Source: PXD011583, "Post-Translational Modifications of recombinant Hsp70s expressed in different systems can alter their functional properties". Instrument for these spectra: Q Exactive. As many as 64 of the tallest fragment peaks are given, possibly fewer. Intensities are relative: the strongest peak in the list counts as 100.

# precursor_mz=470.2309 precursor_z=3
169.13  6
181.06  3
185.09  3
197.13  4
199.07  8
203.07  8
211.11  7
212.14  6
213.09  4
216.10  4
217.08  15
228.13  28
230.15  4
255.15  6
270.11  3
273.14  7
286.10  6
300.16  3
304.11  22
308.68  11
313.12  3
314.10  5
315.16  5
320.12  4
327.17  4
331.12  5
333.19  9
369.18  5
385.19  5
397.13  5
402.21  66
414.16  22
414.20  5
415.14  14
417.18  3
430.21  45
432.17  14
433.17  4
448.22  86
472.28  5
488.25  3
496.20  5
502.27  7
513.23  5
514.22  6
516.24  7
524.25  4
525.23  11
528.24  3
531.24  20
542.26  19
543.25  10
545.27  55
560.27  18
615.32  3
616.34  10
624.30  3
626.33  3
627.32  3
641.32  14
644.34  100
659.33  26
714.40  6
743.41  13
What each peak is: no assignments
Leading candidate: unknown